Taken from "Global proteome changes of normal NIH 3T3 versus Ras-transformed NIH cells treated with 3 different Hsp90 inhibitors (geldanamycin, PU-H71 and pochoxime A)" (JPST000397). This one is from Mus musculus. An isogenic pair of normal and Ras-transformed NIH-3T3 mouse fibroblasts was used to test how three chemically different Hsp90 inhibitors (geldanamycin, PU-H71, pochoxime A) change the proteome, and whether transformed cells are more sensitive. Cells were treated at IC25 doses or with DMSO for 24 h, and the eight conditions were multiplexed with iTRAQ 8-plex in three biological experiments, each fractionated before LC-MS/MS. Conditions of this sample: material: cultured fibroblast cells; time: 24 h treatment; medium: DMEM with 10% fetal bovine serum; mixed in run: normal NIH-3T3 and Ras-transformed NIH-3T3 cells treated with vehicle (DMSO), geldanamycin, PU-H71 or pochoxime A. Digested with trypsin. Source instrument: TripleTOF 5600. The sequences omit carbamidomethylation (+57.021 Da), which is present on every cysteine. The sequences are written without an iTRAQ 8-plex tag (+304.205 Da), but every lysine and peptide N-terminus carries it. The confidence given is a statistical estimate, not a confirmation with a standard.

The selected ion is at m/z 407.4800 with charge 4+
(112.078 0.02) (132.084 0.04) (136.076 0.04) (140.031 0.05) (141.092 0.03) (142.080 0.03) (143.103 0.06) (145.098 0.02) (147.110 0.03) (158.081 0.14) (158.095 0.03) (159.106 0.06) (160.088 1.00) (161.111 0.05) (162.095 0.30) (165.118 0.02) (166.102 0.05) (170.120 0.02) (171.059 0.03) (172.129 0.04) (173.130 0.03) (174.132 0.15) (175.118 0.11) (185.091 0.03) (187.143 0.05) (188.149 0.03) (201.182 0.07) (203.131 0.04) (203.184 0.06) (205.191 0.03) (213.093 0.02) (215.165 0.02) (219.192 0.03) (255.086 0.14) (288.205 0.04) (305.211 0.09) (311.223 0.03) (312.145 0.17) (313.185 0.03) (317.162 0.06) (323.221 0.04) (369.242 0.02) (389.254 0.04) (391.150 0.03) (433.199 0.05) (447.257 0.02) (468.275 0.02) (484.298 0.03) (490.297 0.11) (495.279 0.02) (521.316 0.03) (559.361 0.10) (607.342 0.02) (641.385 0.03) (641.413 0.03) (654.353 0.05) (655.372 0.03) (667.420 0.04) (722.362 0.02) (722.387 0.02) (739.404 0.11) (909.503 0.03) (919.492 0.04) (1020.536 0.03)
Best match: YRDPTTVTTLR
P(correct): 90%
Modified residues: only the fixed ones
Precursor mass error: -8.3 ppm
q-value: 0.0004
Source protein: Serine/threonine-protein phosphatase 2A 55 kDa regulatory subunit B alpha isoform (Ppp2r2a, Q6P1F6)
Residues: 143-153
Species: Mus musculus
Neutral mass: 1625.891 Da
Order not fixed by the main ion series: R2-D3, P4-V7
Ions assigned: 175.118 is y1 +R | 288.205 is y2 +L | 389.254 is y3 +T | 490.297 is y4 +T | 468.275 is b1 +Y | 739.404 is b3 +RD | 158.095 is y1-NH3 | 607.342 is b2-NH3 | 919.492 is b5-H2O | 1020.536 is b6-H2O | 136.076 is imm(Y) | 305.211 is intact tag